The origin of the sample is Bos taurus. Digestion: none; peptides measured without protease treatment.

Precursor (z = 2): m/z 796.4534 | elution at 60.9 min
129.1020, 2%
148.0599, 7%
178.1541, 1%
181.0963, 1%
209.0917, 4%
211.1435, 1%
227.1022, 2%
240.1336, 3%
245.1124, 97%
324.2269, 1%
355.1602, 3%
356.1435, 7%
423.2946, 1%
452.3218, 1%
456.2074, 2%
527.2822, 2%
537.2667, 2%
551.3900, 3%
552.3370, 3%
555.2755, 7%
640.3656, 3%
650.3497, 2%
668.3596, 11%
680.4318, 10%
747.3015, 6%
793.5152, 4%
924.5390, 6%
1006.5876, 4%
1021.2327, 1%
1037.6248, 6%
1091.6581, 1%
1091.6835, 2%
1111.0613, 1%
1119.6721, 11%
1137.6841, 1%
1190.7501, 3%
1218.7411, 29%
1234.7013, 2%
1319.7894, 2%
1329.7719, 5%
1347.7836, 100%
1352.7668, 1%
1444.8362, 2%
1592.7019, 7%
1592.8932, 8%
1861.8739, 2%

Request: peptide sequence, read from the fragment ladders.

The neutral mass of the precursor (m/z 796.4534, 2+) is 1590.892 Da.

Beginning at water plus a proton (19.018), read the y ions from the C-terminus:
y1 148.0599: +129.0421 = E
y2 245.1124: +97.0525 = P
y? 924.5390: +679.4266 = residues not identified by this step
y? 1037.6248: +113.0858 = L/I
y? 1352.7668: +315.1420 = residues not identified by this step
How far from the last y ion to MH+? 239.13 = residues not identified by this step

b-ion ladder, read starting at the N-terminus, from a single proton (1.007):
b? 240.1336: +239.1263 = residues not identified by this step
b? 355.1602: +115.0266 = D
b? 456.2074: +101.0472 = T
b? 555.2755: +99.0681 = V
b? 668.3596: +113.0841 = L/I
b? 1006.5876: +338.2280 = residues not identified by this step
b? 1119.6721: +113.0845 = L/I
b? 1218.7411: +99.0690 = V
b? 1347.7836: +129.0425 = E
b? 1444.8362: +97.0526 = P
Mass difference, last b ion to MH+ minus H2O: 129.05 = E

The steps fix [gap 239.1263]DTVL[gap 338.2280]LVEPE, where a mass stands for residues that they leave open. L stands for leucine or isoleucine, which have the same mass.

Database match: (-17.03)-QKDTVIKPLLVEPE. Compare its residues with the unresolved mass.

239.1263 = (-17.03)-QK (calculated 239.127)
338.2280 = KPL (calculated 338.232)
Peptide mass: 1590.887 Da (calculated).

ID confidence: high, 99%
Peaks accounted for: 1347.7836 (b12), 245.1124 (y2), 1218.7411 (b11), 1119.6721 (b10), 668.3596 (b6), 356.1435 (y3-H2O), 555.2755 (b5), 148.0599 (y1), 1037.6248 (y9), 924.5390 (y8), 1329.7719 (b12-H2O), 1006.5876 (b9), 1190.7501 (a11), 552.3370 (int PLLVE), 240.1336 (b2), 355.1602 (b3), 640.3656 (a6), 650.3497 (b6-H2O), 527.2822 (a5), 1444.8362 (b13), 537.2667 (b5-H2O), 1319.7894 (a12), 1091.6835 (a10), 227.1022 (y2-H2O), 456.2074 (b4), 324.2269 (int PLL), 423.2946 (int PLLV), 452.3218 (int IKPL), 1352.7668 (y12), 211.1435 (int PL)